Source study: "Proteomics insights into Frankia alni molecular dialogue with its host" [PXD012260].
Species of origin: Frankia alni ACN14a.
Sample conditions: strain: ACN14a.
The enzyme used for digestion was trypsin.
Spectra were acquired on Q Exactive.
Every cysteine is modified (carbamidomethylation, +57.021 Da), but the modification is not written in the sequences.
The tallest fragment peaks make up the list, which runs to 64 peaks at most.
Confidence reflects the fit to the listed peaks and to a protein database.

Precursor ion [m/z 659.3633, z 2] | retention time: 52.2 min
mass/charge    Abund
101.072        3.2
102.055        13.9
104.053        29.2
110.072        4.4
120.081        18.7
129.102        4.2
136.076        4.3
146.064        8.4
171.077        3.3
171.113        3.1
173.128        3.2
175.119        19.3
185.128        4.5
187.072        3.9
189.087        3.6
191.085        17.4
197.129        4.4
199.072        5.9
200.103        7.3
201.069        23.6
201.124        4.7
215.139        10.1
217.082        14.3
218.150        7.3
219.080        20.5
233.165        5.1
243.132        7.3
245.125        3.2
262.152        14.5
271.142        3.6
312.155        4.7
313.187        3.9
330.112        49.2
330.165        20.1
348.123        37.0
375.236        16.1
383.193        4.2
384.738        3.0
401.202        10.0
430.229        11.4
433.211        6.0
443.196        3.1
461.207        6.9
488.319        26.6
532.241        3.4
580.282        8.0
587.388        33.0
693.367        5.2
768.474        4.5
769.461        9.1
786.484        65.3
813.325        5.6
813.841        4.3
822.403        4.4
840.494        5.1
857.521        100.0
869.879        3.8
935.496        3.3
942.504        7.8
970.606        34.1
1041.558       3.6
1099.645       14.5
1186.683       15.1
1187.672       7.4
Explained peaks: {"175.12": "y1", "262.15": "y2", "375.24": "y3", "488.32": "y4", "587.39": "y5", "786.48": "y7", "857.52": "y8", "970.61": "y9", "1099.65": "y10", "1186.68": "y11", "219.08": "b2", "348.12": "b3", "461.21": "b4", "532.24": "b5", "245.13": "y2-NH3", "768.47": "y7-H2O", "769.46": "y7-NH3", "384.74": "y7-H2O++", "840.49": "y8-NH3", "201.07": "b2-H2O", "330.11": "b3-H2O", "443.20": "b4-H2O", "191.09": "a2", "433.21": "a4", "171.11": "int(AV)", "173.13": "int(LS-CO)", "185.13": "int(LA)", "189.09": "int(SE-CO)", "199.07": "int(SE-H2O)", "200.10": "int(AQ)", "201.12": "int(LS)", "215.14": "int(EL-CO)", "217.08": "int(SE)", "243.13": "int(EL)", "271.14": "int(AQA)", "312.16": "int(SEL-H2O)", "313.19": "int(LAQ)", "330.17": "int(SEL)", "401.20": "int(SELA)", "101.07": "imm Q", "102.06": "imm E", "104.05": "imm M"}
Best candidate: MSELAQAVLLSR
Certainty: 99%
Elemental formula: C56H100N16O18S; Bond coverage: 10 of 11; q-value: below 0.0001; Neutral mass: 1316.712 Da; Residues whose order the peaks leave open: Q6-A7